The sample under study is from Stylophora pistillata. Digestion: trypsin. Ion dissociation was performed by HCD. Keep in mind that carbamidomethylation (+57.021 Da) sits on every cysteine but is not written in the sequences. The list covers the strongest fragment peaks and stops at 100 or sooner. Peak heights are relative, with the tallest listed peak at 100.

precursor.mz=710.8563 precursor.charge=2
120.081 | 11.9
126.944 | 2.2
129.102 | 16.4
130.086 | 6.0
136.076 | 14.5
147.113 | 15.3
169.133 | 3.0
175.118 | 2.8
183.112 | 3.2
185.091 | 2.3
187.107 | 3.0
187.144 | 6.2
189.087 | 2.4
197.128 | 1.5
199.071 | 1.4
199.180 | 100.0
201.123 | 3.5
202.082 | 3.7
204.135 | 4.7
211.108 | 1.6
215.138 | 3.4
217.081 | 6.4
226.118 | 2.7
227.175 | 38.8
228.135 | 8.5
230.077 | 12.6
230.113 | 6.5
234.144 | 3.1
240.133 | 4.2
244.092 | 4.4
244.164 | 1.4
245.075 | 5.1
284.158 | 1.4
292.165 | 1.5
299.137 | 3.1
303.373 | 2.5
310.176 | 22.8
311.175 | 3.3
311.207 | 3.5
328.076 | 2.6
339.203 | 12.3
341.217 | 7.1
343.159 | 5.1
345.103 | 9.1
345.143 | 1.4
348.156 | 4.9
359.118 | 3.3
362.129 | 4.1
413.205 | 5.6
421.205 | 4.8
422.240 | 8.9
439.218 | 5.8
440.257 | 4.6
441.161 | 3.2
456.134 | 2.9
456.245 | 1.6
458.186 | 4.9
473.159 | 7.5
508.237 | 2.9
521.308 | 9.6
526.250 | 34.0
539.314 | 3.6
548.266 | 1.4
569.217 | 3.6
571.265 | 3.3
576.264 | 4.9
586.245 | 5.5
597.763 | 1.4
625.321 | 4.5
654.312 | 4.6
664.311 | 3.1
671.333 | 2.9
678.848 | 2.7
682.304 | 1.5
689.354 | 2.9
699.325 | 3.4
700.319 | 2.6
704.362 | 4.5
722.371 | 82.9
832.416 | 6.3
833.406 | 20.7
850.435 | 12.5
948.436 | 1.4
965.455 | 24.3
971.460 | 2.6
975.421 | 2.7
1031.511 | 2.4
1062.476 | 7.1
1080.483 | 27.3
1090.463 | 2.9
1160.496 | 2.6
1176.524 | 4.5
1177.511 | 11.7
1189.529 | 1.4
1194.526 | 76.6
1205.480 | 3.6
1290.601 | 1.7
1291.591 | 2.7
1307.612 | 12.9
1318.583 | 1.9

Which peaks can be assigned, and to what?
mz,ion
147.113,y1 +K
310.176,y2 +Y
439.218,y3 +E
526.250,y4 +S
625.321,y5 +V
722.371,y6 +P
850.435,y7 +Q
965.455,y8 +D
1080.483,y9 +D
1194.526,y10 +N
597.763,y10²⁺
1307.612,y11 +L
654.312,y11²⁺
227.175,b2 +IL
341.217,b3 +N
456.245,b4 +D
699.325,b6 +DQ
129.102,y1-H2O
130.086,y1-NH3
292.165,y2-H2O
421.205,y3-H2O
508.237,y4-H2O
704.362,y6-H2O
832.416,y7-H2O
833.406,y7-NH3
948.436,y8-NH3
1062.476,y9-H2O
1176.524,y10-H2O
682.304,b6-NH3
199.180,a2
671.333,a6
169.133,internal PV-CO
187.107,internal VS
189.087,internal SE-CO
197.128,internal PV
199.071,internal SE-H2O
202.082,internal ND-CO
217.081,internal SE
226.118,internal QP
228.135,internal LN
230.077,internal ND
244.092,internal DQ
284.158,internal PVS
343.159,internal LND
345.103,internal NDD
359.118,internal DDQ
413.205,internal PVSE
458.186,internal LNDD
473.159,internal NDDQ
576.264,internal PVSEY
136.076,Y immonium

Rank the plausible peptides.
  ILNDDQPVSEYK (prob. 90%)

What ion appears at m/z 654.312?
The peak at m/z 654.312 is y11²⁺: the last 11 residues (LNDDQPVSEYK), charge 2+.

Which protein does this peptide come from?
UV excision repair protein RAD23 (RAD23B, A0A2B4SG04), residues 52 to 63.